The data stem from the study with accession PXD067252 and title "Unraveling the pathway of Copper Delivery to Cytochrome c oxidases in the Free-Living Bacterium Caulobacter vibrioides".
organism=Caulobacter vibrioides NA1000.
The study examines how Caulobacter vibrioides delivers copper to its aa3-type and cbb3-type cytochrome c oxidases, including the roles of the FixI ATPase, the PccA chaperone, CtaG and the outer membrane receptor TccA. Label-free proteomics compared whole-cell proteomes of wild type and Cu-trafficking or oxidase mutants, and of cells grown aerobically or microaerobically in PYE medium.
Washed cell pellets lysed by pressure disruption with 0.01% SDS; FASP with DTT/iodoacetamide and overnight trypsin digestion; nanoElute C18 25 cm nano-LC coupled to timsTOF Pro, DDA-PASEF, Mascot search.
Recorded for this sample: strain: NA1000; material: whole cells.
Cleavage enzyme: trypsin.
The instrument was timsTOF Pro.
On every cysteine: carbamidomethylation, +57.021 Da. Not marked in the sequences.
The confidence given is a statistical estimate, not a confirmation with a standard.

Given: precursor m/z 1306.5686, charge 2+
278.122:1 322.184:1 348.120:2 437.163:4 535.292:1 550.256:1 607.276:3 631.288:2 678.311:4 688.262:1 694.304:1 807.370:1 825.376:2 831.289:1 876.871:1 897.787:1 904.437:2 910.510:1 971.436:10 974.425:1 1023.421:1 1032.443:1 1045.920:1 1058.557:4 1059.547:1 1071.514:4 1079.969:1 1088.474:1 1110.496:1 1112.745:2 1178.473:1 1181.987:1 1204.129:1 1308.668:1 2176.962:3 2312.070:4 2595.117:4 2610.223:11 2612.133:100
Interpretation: DSYAIGAFSSEGNNEVSSDM(ox)NVFR
Probability: 0.90
Modifications: oxidation on M20
Elemental formula: C109H162N30O43S
Monoisotopic mass: 2611.1133 Da
Mass error: +3.6 ppm
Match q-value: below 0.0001
Source protein: TonB-dependent receptor (CCNA_01021, A0A0H3C6A4)
Location: 500-523
Organism: Caulobacter vibrioides
Observed mass: 2611.123 Da
Labelled peaks:
278.122 1 ?
322.184 1 y2
348.120 2 b3-H2O
437.163 4 b4
535.292 1 y4
550.256 1 b5
607.276 3 b6
631.288 2 ?
678.311 4 b7
688.262 1 ?
694.304 1 ?
807.370 1 b8-H2O
825.376 2 b8
831.289 1 ?
876.871 1 ?
897.787 1 ?
904.437 2 ?
910.510 1 ?
971.436 10 y8
974.425 1 ?
1023.421 1 y19-NH3(2+)
1032.443 1 ?
1045.920 1 ?
1058.557 4 ?
1059.547 1 ?
1071.514 4 ?
1079.969 1 y20-NH3(2+)
1088.474 1 y20(2+)
1110.496 1 b11-H2O
1112.745 2 ?
1178.473 1 ?
1181.987 1 ?
1204.129 1 ?
1308.668 1 ?
2176.962 3 ?
2312.070 4 ?
2595.117 4 ?
2610.223 11 ?
2612.133 100 ?